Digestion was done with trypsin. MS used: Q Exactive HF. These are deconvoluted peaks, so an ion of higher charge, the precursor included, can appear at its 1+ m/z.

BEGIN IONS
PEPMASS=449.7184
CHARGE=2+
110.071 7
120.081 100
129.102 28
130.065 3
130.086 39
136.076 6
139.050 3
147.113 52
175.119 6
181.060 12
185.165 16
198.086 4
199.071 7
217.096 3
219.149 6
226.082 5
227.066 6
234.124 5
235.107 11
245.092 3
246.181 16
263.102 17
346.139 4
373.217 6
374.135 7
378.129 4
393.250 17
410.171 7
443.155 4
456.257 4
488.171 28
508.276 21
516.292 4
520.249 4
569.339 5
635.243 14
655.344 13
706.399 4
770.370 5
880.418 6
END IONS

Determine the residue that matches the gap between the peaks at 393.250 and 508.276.
The two peaks differ by 115.026; this matches aspartate (D), residue mass 115.027.

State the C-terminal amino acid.
Lysine, i.e. K.

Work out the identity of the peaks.
147.113: y1 +K | 246.181: y2 +V | 393.250: y3 +F | 508.276: y4 +D | 655.344: y5 +F | 770.370: y6 +D | 129.102: y1-18 | 130.086: y1-17 | 226.082: b2-18 | 227.066: b2-17 | 374.135: b3-17 | 635.243: b5-18 | 235.107: int. DF-28 | 263.102: int. DF | 378.129: int. DFD | 410.171: int. FDF | 120.081: immonium F

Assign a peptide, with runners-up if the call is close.
1. QDFDFVK (prob. 99%)

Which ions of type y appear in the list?
y1, y2, y3, y4, y5 and y6.

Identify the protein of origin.
NAD-dependent epimerase/dehydratase domain-containing protein (LOC100821428, I1IIN2), residues 117 to 123.

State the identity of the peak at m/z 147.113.
The ion observed at m/z 147.113 is y1. It represents the last residue (K), charge 1+.